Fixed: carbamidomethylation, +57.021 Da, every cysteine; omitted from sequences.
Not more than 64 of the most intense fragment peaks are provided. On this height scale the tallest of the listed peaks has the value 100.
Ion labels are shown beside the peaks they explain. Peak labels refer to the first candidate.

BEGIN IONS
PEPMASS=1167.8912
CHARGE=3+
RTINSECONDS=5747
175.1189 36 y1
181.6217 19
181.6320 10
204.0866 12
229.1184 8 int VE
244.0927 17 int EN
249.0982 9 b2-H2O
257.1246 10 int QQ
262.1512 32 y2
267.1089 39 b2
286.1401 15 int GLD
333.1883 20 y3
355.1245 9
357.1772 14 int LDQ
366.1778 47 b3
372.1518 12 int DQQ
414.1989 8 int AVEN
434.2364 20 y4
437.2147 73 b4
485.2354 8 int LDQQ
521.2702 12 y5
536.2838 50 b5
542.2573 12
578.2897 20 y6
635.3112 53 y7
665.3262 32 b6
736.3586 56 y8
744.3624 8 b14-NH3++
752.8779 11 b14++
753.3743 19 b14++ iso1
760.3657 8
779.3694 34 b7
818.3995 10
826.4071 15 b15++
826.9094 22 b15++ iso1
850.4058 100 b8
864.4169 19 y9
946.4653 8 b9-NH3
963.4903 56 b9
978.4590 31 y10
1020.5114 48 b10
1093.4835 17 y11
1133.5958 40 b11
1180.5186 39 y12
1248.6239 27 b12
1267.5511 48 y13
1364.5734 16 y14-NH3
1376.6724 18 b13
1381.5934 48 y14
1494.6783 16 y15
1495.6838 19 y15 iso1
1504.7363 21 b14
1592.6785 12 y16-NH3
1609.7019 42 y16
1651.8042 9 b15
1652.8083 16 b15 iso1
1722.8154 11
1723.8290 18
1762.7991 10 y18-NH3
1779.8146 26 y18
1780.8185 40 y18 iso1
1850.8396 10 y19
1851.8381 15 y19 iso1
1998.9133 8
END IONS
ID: (+42.01)-SHVAVENALGLDQQFAGLDLNSSDNQTGGSTASR (confidence 99%)
Modifications: acetylation on the N-terminus | Chemical formula: C144H229N45O57 | Theoretical neutral mass: 3500.6404 Da | Share of listed intensity explained: 93% | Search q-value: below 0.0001 | Protein match: RNA helicase (Ddx3x, A0A9J7GLX5) | Location: 2-35 | Measured neutral mass: 3500.652 Da

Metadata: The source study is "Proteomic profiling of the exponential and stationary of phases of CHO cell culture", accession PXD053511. The sample is from Cricetulus griseus. Recorded for this sample: strain: CHO-K1GS (non-antibody producing); material: cell pellet; medium: CD FortiCHO with 4 mM L-glutamine; treatment: cycloheximide before harvest; dose: 100 µg/ml for 5 min; time: 96 h (exponential phase). Proteolysis was carried out with trypsin. For these measurements the instrument was Orbitrap Eclipse and fragmentation was done by HCD.